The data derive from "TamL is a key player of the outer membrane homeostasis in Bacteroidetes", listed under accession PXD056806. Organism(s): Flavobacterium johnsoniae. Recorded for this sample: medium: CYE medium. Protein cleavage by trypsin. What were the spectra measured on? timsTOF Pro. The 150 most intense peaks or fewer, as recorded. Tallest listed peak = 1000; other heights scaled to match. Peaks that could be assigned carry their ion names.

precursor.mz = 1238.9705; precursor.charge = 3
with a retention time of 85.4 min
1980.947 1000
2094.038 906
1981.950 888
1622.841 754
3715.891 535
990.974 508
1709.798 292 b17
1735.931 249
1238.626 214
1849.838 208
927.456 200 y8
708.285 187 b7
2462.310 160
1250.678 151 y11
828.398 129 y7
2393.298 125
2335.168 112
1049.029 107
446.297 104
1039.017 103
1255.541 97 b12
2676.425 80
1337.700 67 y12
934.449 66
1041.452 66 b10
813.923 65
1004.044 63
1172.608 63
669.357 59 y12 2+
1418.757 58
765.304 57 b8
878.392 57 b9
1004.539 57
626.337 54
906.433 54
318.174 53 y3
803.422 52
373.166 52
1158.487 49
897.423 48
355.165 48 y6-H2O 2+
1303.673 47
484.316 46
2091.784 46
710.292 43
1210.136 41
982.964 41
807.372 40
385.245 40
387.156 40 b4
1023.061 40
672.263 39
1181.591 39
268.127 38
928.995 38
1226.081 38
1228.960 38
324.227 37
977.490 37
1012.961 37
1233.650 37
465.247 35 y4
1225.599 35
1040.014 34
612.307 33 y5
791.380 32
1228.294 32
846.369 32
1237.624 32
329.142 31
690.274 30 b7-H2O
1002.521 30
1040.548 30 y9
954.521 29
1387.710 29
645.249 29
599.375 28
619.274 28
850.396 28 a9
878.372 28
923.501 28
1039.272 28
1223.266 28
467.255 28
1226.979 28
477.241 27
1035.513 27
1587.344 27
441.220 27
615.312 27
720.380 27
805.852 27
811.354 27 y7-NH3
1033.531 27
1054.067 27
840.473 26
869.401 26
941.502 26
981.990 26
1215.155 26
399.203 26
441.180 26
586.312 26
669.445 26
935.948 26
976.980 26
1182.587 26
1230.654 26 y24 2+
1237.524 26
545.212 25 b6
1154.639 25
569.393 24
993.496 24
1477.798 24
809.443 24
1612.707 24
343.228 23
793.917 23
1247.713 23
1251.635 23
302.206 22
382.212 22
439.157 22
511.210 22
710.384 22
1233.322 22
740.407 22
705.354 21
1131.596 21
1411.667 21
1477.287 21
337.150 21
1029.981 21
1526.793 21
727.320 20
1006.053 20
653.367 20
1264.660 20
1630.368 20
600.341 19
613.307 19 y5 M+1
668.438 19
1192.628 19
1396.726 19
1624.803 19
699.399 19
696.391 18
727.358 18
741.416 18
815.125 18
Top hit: AGEEASYGLYDVNGALVSGILPSNSPLIVTDFFGNK (0.90)
Modifications: none; Share of listed intensity explained: 16%; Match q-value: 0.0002; Taxon: Flavobacterium johnsoniae; Precursor neutral mass: 3713.890 Da; Order not fixed by the main ion series: A1-E4, A5-S6, D11-V12, N13-V17, S18-N24, P26-L27, T30-D31, G34-K36